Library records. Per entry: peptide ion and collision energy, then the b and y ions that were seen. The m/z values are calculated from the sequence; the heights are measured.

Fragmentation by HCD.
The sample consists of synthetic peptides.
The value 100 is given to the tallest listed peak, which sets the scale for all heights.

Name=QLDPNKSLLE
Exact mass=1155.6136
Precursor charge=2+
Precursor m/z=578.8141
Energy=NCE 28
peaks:
mz: 915.478, int: 55 "y8"; mz: 896.484, int: 36 "b8"; mz: 800.451, int: 100 "y7";
mz: 400.729, int: 32 "y7(2+)"; mz: 357.177, int: 13 "b3"; mz: 261.145, int: 70 "y2";
mz: 242.150, int: 22 "b2"; mz: 148.060, int: 78 "y1"
$$$$

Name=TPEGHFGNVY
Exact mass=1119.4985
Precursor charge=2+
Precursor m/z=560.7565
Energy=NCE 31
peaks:
mz: 1019.458, int: 8 "y9"; mz: 939.432, int: 32 "b9"; mz: 922.405, int: 21 "y8";
mz: 840.363, int: 100 "b8"; mz: 793.363, int: 11 "y7"; mz: 726.321, int: 12 "b7";
mz: 669.299, int: 12 "b6"; mz: 522.231, int: 12 "b5"; mz: 510.233, int: 27 "y9(2+)";
mz: 470.220, int: 19 "b9(2+)"; mz: 420.685, int: 80 "b8(2+)"; mz: 397.185, int: 16 "y7(2+)";
mz: 385.172, int: 5 "b4"; mz: 363.664, int: 7 "b7(2+)"; mz: 281.150, int: 24 "y2";
mz: 199.108, int: 24 "b2"; mz: 182.081, int: 76 "y1"
$$$$

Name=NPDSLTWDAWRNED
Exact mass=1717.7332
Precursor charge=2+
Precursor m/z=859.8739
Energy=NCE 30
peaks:
mz: 1507.645, int: 11 "y12"; mz: 1392.618, int: 34 "y11"; mz: 1305.586, int: 26 "y10";
mz: 1192.502, int: 100 "y9"; mz: 1091.454, int: 79 "y8"; mz: 905.375, int: 58 "y7";
mz: 802.852, int: 19 "y13(2+)"; mz: 790.348, int: 61 "y6"; mz: 719.311, int: 28 "y5";
mz: 628.294, int: 9 "b6"; mz: 533.231, int: 28 "y4"; mz: 527.246, int: 22 "b5";
mz: 414.162, int: 30 "b4"; mz: 327.130, int: 15 "b3"; mz: 212.103, int: 40 "b2"
$$$$

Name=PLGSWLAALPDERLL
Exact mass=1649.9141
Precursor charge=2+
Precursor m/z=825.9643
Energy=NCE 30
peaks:
mz: 1440.785, int: 29 "y13"; mz: 1383.763, int: 9 "y12"; mz: 1296.731, int: 16 "y11";
mz: 1110.652, int: 56 "y10"; mz: 997.568, int: 100 "y9"; mz: 926.531, int: 52 "y8";
mz: 909.519, int: 12 "b9"; mz: 855.493, int: 32 "y7"; mz: 796.435, int: 15 "b8";
mz: 760.417, int: 6 "b14(2+)"; mz: 742.409, int: 85 "y6"; mz: 725.398, int: 19 "b7";
mz: 654.361, int: 23 "b6"; mz: 541.277, int: 29 "b5"; mz: 530.330, int: 54 "y4";
mz: 401.287, int: 8 "y3"; mz: 355.198, int: 38 "b4"; mz: 268.166, int: 32 "b3";
mz: 211.144, int: 41 "b2"; mz: 132.102, int: 6 "y1"
$$$$

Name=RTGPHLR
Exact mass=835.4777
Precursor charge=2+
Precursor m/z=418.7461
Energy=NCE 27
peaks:
mz: 680.384, int: 58 "y6"; mz: 662.373, int: 68 "b6"; mz: 579.336, int: 24 "y5";
mz: 549.289, int: 37 "b5"; mz: 522.315, int: 10 "y4"; mz: 412.230, int: 3 "b4";
mz: 340.696, int: 11 "y6(2+)"; mz: 331.690, int: 13 "b6(2+)"; mz: 315.178, int: 3 "b3";
mz: 288.203, int: 5 "y2"; mz: 275.148, int: 34 "b5(2+)"; mz: 258.156, int: 5 "b2";
mz: 175.119, int: 100 "y1"
$$$$